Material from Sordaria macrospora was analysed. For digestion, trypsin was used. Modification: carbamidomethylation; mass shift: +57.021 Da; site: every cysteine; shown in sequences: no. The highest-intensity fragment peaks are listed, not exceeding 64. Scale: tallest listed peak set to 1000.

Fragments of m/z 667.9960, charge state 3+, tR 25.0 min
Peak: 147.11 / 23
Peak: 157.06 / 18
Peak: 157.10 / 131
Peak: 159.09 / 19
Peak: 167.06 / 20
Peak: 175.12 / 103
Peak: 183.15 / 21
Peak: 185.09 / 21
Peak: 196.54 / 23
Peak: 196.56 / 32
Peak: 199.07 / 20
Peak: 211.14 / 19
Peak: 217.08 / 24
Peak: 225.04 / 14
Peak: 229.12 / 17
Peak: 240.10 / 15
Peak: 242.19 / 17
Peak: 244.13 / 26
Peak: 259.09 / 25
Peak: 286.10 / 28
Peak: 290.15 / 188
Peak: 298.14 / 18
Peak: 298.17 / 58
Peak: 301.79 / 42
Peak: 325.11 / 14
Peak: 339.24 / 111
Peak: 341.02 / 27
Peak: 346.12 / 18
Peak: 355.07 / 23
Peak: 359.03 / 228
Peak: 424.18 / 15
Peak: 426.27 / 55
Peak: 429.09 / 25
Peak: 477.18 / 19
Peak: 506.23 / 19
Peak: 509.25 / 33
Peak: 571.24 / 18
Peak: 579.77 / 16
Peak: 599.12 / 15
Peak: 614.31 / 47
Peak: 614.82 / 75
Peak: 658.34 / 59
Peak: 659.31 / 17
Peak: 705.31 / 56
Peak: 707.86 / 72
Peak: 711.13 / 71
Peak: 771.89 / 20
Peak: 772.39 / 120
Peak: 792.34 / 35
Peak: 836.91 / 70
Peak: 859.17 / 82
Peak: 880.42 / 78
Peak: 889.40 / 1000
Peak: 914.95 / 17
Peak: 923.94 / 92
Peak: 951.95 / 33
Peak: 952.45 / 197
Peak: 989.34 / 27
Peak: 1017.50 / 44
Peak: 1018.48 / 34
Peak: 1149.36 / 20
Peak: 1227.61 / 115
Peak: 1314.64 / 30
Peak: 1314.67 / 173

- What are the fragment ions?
  157.10: b2, 175.12: y1, 183.15: int PL-CO, 185.09: int SP, 199.07: int SE-H2O, 211.14: int PL, 217.08: int SE, 229.12: int EV, 242.19: int LK, 244.13: b3, 259.09: int EE, 290.15: y2, 298.17: int SPL, 339.24: int PLK, 346.12: int SEE, 426.27: int SPLK, 506.23: y4, 509.25: y10²⁺, 571.24: b6-H2O, 614.31: y12²⁺, 705.31: y7, 771.89: y15²⁺, 792.34: y8, 889.40: y9, 914.95: y18-NH3²⁺, 951.95: y19²⁺, 1017.50: y10, 1227.61: y12, 1314.67: y13

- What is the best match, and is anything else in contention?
    VGSSEEVSPLKPSGAATDDR [confident, 99%]

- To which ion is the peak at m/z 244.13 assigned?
  The signal at m/z 244.13 is annotated b3: the first 3 residues (VGS), charge 1+.